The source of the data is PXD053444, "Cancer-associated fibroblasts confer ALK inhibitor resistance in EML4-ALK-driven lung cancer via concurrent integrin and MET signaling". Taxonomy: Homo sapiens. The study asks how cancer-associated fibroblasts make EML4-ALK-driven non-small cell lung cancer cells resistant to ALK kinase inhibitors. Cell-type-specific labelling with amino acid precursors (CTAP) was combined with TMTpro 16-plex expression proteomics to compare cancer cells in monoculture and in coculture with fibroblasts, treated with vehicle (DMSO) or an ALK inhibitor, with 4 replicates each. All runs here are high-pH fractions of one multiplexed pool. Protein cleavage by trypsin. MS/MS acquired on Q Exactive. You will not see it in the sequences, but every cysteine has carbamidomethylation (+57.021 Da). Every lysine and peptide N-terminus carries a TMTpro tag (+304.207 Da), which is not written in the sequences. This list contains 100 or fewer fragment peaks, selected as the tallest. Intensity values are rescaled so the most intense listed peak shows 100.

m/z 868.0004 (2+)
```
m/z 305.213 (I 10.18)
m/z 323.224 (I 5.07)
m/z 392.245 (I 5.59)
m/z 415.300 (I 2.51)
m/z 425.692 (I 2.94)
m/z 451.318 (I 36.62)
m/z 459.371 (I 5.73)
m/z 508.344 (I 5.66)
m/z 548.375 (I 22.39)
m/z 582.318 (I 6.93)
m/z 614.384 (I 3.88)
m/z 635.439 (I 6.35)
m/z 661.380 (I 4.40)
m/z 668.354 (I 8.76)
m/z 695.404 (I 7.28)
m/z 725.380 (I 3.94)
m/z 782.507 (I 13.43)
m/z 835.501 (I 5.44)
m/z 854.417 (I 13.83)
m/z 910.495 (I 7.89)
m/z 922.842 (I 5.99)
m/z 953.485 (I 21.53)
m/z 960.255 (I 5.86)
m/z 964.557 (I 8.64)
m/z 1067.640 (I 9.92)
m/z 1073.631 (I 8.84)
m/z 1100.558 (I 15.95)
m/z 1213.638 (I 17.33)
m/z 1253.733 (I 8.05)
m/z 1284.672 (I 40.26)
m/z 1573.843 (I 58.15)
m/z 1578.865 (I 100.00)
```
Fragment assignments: whole tag (305.213) | b1+ (392.245) | y1+ (451.318) | y3+ (635.439) | b3+ (668.354) | b4+ (725.380) | y4+ (782.507) | b5+ (854.417) | b6+ (953.485) | y7+ (1067.640) | b7+ (1100.558) | b8+ (1213.638) | b9+ (1284.672)
Top hit: SEFGEVFLAK
Confidence: near certain, 99%
Bonds covered: 8 of 9
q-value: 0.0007
From protein: Inactive tyrosine-protein kinase 7 (PTK7, Q13308)
Protein's organism: Homo sapiens
Observed mass: 1733.986 Da
Order not shown by the fragments: E2-F3